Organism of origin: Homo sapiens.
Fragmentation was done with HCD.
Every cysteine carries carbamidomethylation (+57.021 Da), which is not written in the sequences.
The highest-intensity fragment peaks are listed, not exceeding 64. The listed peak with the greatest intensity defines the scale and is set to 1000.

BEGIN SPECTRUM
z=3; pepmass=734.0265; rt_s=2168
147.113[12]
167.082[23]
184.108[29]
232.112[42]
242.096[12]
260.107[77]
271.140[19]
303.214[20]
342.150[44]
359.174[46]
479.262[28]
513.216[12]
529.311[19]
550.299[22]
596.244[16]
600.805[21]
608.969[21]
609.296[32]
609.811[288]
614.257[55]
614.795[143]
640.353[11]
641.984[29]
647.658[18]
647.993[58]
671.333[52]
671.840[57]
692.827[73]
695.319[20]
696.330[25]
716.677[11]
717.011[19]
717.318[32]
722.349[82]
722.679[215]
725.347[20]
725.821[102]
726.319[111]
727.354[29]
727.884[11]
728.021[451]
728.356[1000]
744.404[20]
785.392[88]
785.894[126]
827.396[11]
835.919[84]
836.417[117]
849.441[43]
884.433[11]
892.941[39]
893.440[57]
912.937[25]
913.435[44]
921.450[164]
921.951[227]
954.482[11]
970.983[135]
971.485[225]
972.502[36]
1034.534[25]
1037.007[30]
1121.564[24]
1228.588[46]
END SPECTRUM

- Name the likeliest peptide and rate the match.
  QMVGNTVELPEEENTPEKR [99%]

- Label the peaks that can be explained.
  728.356 precursor-NH3³⁺
728.021 precursor-H2O³⁺
921.951 y16²⁺+i
971.485 y17²⁺+i
921.450 y16²⁺
614.795 y10²⁺
970.983 y17²⁺
785.894 y13²⁺+i
836.417 y14²⁺+i
785.392 y13²⁺
835.919 y14²⁺
260.107 b2
893.440 y15²⁺+i
671.840 y11²⁺+i
614.257 b6-NH3
671.333 y11²⁺
359.174 b3
1228.588 y10
913.435 y16-NH3²⁺+i
342.150 b3-NH3
232.112 a2
892.941 y15²⁺
727.354 y12-NH3²⁺
912.937 y16-NH3²⁺
303.214 y2
744.404 y6
271.140 int. VGN
529.311 y4
647.658 y17³⁺
242.096 b2-H2O
513.216 b5-NH3
954.482 b9-H2O
884.433 y15-NH3²⁺
827.396 y14-NH3²⁺